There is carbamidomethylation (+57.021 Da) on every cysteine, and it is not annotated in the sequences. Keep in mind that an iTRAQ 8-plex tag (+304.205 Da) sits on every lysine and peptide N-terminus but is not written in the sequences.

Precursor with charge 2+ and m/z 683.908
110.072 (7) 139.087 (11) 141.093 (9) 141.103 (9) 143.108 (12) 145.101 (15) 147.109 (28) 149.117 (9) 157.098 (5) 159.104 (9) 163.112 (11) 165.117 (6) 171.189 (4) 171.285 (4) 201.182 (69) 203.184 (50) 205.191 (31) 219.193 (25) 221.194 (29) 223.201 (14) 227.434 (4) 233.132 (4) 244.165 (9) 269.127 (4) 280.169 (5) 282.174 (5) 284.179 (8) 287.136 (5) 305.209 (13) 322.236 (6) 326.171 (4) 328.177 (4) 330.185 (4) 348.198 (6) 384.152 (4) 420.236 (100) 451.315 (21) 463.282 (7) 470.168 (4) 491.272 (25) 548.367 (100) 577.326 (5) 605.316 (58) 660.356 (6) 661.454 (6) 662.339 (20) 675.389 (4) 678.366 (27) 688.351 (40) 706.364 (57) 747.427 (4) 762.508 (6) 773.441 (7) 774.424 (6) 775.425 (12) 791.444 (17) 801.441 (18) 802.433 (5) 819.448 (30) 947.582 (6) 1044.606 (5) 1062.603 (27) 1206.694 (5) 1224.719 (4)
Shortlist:
1. DANTLPK, near certain, 99%
Molecular formula: C46[13C]14H103N15[15N]2O18
Matched intensity: 50%
Measured neutral mass: 1365.801 Da
Labelled peaks:
287.136	internal ANT
305.209	whole tag
420.236	b1
451.315	y1
463.282	a2
491.272	b2
548.367	y2
577.326	a3
605.316	b3
661.454	y3
675.389	precursor-NH3++
678.366	a4
688.351	b4-H2O
706.364	b4
762.508	y4
801.441	b5-H2O
802.433	b5-NH3
819.448	b5
947.582	y6

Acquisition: The sample was taken from Capra hircus. Sample details: strain: Anhui white goat; material: ovary; itraq mix: prepubertal and pubertal ovaries. The protein sample was treated with trypsin for digestion. Note that the instrument was Q Exactive HF.